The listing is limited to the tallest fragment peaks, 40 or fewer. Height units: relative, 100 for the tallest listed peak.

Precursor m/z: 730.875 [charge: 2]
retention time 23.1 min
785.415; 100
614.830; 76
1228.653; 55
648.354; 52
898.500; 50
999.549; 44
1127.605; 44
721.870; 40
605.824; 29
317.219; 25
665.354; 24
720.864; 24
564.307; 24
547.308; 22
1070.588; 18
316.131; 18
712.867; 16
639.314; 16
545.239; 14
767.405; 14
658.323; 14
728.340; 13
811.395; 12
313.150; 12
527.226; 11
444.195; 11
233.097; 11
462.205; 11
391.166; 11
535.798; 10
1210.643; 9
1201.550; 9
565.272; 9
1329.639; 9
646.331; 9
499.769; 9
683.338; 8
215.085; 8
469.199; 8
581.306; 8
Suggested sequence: MTTGATIHTTEGLK
Conf.: 0.99
Not ruled out: nothing close
Modifications: none | Elemental formula: C61H105N17O22S | Monoisotopic mass: 1459.7341 Da | Backbone bonds with an ion: 11 of 13 | Neutral mass: 1459.735 Da | Order not shown by the fragments: T10-E11, L13-K14
Matched peaks:
785.415; 100 "y7"
614.830; 76 "y12++"
1228.653; 55 "y12"
648.354; 52 "y6"
898.500; 50 "y8"
999.549; 44 "y9"
1127.605; 44 "y11"
721.870; 40 "precursor-H2O++"
605.824; 29 "y12-H2O++"
317.219; 25 "y3"
665.354; 24 "y13++"
720.864; 24 "n/a"
564.307; 24 "y11++"
547.308; 22 "y5"
1070.588; 18 "y10"
316.131; 18 "b3-H2O"
712.867; 16 "n/a"
639.314; 16 "n/a"
545.239; 14 "b6-H2O"
767.405; 14 "y7-H2O"
658.323; 14 "b7-H2O"
728.340; 13 "n/a"
811.395; 12 "n/a"
313.150; 12 "n/a"
527.226; 11 "n/a"
444.195; 11 "b5-H2O"
233.097; 11 "b2"
462.205; 11 "b5"
391.166; 11 "b4"
535.798; 10 "y10++"
1210.643; 9 "y12-H2O"
1201.550; 9 "b12"
565.272; 9 "n/a"
1329.639; 9 "n/a"
646.331; 9 "n/a"
499.769; 9 "n/a"
683.338; 8 "n/a"
215.085; 8 "b2-H2O"
469.199; 8 "n/a"
581.306; 8 "n/a"

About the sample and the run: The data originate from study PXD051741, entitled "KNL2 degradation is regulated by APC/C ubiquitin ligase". Sample species: Arabidopsis thaliana. Recorded for this sample: extract: IgG bead affinity purification, in-gel tryptic digest. Proteins were subjected to digestion with trypsin. The mass spectrometer used for acquisition was maXis.